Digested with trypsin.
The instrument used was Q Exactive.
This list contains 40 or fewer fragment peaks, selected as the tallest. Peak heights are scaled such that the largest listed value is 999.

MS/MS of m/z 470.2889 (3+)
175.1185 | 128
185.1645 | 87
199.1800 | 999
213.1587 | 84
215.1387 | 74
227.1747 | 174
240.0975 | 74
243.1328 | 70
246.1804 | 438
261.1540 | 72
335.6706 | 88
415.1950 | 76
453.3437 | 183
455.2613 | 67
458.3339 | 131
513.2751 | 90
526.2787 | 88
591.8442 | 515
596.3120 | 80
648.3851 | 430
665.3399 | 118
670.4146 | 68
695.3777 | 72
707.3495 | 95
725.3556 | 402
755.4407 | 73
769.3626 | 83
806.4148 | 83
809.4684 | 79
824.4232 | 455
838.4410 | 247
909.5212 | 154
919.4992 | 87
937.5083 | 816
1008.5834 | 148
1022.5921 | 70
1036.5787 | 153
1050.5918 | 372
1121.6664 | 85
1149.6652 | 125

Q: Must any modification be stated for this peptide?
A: No, nothing to report.

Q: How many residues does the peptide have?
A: Length: 12 residues.

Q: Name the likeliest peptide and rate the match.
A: LLEQVRPDVLVK, probability 99%

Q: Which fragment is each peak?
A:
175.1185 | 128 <none>
185.1645 | 87 <int(VL-CO)>
199.1800 | 999 <a(2)>
213.1587 | 84 <int(VL)>
215.1387 | 74 <int(LE-CO)>
227.1747 | 174 <b(2)>
240.0975 | 74 <none>
243.1328 | 70 <int(LE)>
246.1804 | 438 <y(2)>
261.1540 | 72 <none>
335.6706 | 88 <none>
415.1950 | 76 <none>
453.3437 | 183 <none>
455.2613 | 67 <none>
458.3339 | 131 <y(4)>
513.2751 | 90 <int(EQVR)>
526.2787 | 88 <none>
591.8442 | 515 <y(10)^2>
596.3120 | 80 <none>
648.3851 | 430 <y(11)^2>
665.3399 | 118 <none>
670.4146 | 68 <y(6)>
695.3777 | 72 <none>
707.3495 | 95 <none>
725.3556 | 402 <none>
755.4407 | 73 <none>
769.3626 | 83 <none>
806.4148 | 83 <none>
809.4684 | 79 <none>
824.4232 | 455 <none>
838.4410 | 247 <none>
909.5212 | 154 <none>
919.4992 | 87 <none>
937.5083 | 816 <none>
1008.5834 | 148 <none>
1022.5921 | 70 <a(9)>
1036.5787 | 153 <none>
1050.5918 | 372 <b(9)>
1121.6664 | 85 <none>
1149.6652 | 125 <none>